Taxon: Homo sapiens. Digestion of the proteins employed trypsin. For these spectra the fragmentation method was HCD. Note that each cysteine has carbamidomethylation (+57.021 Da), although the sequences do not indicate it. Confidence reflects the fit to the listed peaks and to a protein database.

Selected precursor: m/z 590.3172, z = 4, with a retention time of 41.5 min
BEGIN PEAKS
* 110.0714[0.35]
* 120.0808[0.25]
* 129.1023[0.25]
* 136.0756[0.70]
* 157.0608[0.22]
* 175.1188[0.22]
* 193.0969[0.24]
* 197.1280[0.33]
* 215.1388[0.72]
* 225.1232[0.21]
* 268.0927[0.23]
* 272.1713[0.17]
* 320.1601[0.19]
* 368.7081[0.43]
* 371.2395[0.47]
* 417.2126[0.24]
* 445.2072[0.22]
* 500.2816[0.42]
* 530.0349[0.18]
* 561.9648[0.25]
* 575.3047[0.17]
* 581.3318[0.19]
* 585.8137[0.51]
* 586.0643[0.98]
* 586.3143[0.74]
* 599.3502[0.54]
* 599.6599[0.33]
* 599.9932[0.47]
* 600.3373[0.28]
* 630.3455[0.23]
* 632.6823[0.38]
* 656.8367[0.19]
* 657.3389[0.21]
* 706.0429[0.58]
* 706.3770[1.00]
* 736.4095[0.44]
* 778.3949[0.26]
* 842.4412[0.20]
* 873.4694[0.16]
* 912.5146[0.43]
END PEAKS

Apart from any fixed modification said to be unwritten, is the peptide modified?
No, there is none to report.

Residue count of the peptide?
Length: 20 residues.

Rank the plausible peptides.
ELGYVLKDKYNEAVHVEPVR
ID confidence: 99%
Close rivals: none

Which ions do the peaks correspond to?
110.0714 [immonium H] | 136.0756 [immonium Y] | 175.1188 [y1] | 197.1280 [int PV] | 215.1388 [a2] | 225.1232 [b2-18] | 320.1601 [int GYV] | 368.7081 [y6^2+] | 371.2395 [y3] | 445.2072 [b4-18] | 500.2816 [y4] | 561.9648 [y14^3+] | 575.3047 [y10^2+] | 585.8137 [parent-18^4+] | 586.0643 [parent-17^4+] | 586.3143 [parent-17^4+ isotope] | 599.3502 [y5] | 599.6599 [y15^3+] | 599.9932 [y15^3+ isotope] | 632.6823 [y16^3+] | 656.8367 [y11^2+] | 657.3389 [y11^2+ isotope] | 706.0429 [y18^3+] | 706.3770 [y18^3+ isotope] | 736.4095 [y6] | 778.3949 [y13^2+] | 842.4412 [y14^2+]